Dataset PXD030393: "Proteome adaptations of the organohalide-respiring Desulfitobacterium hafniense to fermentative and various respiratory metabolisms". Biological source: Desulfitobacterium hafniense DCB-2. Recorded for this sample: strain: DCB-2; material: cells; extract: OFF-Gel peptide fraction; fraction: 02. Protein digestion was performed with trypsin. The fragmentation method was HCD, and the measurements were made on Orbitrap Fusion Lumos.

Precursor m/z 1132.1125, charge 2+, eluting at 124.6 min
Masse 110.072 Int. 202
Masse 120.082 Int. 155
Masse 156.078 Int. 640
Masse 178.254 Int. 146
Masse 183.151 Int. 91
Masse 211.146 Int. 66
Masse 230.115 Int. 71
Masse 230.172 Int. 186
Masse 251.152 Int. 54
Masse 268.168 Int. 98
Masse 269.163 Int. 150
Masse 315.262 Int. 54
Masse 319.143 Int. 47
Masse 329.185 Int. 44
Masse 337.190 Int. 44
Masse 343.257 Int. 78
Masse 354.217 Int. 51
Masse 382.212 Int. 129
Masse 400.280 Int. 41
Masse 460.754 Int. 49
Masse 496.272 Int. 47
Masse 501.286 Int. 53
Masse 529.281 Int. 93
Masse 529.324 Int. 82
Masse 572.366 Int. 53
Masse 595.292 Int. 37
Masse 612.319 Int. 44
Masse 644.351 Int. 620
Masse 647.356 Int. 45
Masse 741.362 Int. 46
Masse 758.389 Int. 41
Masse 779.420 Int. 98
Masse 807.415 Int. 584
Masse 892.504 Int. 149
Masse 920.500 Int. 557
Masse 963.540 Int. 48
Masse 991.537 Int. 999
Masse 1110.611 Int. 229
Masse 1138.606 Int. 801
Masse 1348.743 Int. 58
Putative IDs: {"[+229.1629]-IGEDYIAFPLGNFTQVIH": 0.99}
Chemical formula: C104[13C]4H160N23[15N]O29; Monoisotopic mass: 2262.1888 Da; Mass error: +9.6 ppm; Source protein: CO-methylating acetyl-CoA synthase (Dhaf_2797, B8FXA2); Organism: Desulfitobacterium hafniense; Precursor neutral mass: 2262.210 Da; Peptide ends: one end was not made by the enzyme
Ions assigned:
- 991.537: b7
- 1138.606: b8
- 156.078: y1
- 644.351: b4
- 807.415: b5
- 920.500: b6
- 1110.611: a8
- 110.072: immonium H
- 230.172: cleaved tag
- 120.082: immonium F
- 269.163: y2
- 892.504: a6
- 382.212: internal PLGN
- 779.420: a5
- 268.168: internal PLG
- 529.281: internal PLGNF
- 183.151: internal PL-CO
- 529.324: b3
- 343.257: b1
- 230.115: internal TQ
- 211.146: internal PL
- 1348.743: b10
- 251.152: y2-H2O
- 315.262: a1
- 963.540: a7
- 319.143: internal GNF
- 329.185: internal TQV
- 400.280: b2